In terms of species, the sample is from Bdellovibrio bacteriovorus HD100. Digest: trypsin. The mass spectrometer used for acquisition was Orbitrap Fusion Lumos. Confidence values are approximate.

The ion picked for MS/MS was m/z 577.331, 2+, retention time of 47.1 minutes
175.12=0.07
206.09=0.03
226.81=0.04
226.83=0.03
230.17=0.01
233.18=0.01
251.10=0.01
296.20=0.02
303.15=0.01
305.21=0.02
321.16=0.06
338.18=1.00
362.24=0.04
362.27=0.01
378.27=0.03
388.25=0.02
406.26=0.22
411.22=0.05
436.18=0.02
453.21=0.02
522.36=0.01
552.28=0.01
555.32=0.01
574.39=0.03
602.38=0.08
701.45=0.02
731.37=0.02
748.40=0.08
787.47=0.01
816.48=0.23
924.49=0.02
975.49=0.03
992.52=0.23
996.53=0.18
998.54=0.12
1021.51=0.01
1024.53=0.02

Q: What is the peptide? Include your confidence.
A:
  (+304.21)-TPVVDYR, probability 0.99

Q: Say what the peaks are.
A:
mz,ion
175.12,y1
296.20,internal-PVV
305.21,intact tag
321.16,y2-NH3
338.18,y2
378.27,a1
406.26,b1
411.22,internal-PVVD
436.18,y3-NH3
453.21,y3
552.28,y4
574.39,a3
602.38,b3
701.45,b4
731.37,y6-NH3
748.40,y6
816.48,b5

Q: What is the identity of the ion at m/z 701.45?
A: m/z 701.45 is labelled b4, which refers to the first 4 residues (TPVV), charge 1+.

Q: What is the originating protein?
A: Adenosylhomocysteinase (ahcY, Q6MNC0), residues 19 to 25.

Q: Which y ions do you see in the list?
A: y1, y2, y3, y4 and y6.

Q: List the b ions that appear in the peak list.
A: b1, b3, b4 and b5.